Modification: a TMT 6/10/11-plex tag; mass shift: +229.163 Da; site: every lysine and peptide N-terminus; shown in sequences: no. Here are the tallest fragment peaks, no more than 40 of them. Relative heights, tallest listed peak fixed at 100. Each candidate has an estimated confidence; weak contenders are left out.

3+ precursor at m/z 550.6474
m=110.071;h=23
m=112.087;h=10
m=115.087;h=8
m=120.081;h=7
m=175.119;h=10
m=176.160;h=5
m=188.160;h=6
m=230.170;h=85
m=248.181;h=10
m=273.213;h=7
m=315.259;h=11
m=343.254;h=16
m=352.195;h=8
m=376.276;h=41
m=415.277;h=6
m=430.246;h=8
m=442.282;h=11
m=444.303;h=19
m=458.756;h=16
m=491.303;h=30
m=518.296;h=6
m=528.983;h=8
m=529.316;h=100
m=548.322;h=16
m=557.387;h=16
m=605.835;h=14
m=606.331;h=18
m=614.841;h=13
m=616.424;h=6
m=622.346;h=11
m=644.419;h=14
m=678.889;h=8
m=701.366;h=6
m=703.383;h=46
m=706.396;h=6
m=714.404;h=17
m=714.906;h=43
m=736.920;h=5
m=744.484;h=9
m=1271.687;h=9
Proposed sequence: LTLSM[+15.9949]RPDDK, probability 99%
Formula: C65[13C]8H126N16[15N]2O22S
Monoisotopic mass: 1648.9224 Da
Intensity explained: 60%
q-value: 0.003
Protein match: Presequence protease, mitochondrial (PITRM1, Q5JRX3)
Observed mass: 1648.920 Da
Assigned peaks:
| m/z | ion |
|---|---|
| 529.316 | precursor-CH4SO 3+ |
| 230.170 | intact tag |
| 703.383 | y4 |
| 376.276 | y1 |
| 491.303 | y2 |
| 444.303 | b2 |
| 606.331 | y3 |
| 557.387 | b3 |
| 343.254 | b1 |
| 644.419 | b4 |
| 315.259 | a1 |
| 112.087 | R-NH3 immonium |
| 430.246 | y5 2+ |
| 352.195 | y4 2+ |
| 616.424 | a4 |

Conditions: The sample is from Homo sapiens. Experimental condition: strain: HUDEP2; material: cells; mixed conditions: wild type and HBB knockout. The digesting enzyme was trypsin. Tandem mass spectra were obtained on LTQ Orbitrap by means of HCD fragmentation.